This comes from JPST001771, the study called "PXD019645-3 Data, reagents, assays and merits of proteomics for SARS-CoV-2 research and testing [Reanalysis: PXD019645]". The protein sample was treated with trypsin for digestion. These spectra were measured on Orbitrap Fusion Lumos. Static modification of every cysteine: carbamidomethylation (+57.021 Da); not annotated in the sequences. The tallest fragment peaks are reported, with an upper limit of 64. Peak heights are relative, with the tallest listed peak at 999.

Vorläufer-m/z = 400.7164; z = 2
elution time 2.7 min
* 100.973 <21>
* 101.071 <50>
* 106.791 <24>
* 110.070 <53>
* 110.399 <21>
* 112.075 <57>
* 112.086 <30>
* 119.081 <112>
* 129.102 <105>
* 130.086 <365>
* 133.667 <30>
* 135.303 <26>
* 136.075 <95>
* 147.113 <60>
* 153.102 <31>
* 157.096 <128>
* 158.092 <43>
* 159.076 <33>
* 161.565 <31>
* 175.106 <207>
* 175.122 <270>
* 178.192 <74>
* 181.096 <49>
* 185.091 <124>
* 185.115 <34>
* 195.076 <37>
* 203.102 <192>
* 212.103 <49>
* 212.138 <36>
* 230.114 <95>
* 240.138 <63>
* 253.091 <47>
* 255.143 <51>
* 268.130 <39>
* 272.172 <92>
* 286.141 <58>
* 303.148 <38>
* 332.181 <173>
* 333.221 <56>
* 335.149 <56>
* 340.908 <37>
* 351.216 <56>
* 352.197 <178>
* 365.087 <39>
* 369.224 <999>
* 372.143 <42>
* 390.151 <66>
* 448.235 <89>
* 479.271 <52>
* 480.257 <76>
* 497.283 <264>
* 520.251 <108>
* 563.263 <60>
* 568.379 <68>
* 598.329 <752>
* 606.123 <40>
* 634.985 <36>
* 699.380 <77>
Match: TTTQPPR (prob. 99%)
Matched intensity: 60%
Order taken from the database: none
Peak annotations: 175.122 [y1], 272.172 [y2], 369.224 [y3], 497.283 [y4], 598.329 [y5], 699.380 [y6], 203.102 [b2], 158.092 [y1-NH3], 255.143 [y2-NH3], 351.216 [y3-H2O], 352.197 [y3-NH3], 479.271 [y4-H2O], 480.257 [y4-NH3], 185.091 [b2-H2O], 286.141 [b3-H2O], 175.106 [a2], 212.103 [internal TQ-H2O], 230.114 [internal TQ], 101.071 [Imm-Q], 112.086 [Imm-R-NH3]